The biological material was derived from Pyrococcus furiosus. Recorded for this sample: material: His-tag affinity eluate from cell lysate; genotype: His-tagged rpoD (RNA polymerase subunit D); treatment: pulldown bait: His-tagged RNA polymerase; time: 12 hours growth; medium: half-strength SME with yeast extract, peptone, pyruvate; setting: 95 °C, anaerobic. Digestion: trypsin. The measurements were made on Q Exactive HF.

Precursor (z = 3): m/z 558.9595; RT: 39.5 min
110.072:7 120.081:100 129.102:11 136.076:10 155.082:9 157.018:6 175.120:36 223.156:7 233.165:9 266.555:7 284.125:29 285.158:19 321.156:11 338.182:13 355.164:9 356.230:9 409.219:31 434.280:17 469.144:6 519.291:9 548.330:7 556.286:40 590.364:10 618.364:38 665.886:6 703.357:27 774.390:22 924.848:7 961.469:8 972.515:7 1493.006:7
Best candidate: KGVAYVPGEAFFAYR
How sure: 99%
Lower-ranked matches: n/a
Calculated monoisotopic mass: 1673.8566 Da
Error: +0.1 ppm
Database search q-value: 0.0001
Measured neutral mass: 1673.857 Da
Annotation:
120.081 → F immonium
136.076 → Y immonium
155.082 → internal PG
175.120 → y1
284.125 → internal PGE
321.156 → y2-NH3
338.182 → y2
355.164 → internal PGEA
356.230 → b4
409.219 → y3
519.291 → b5
556.286 → y4
590.364 → a6
618.364 → b6
703.357 → y5
774.390 → y6
972.515 → b10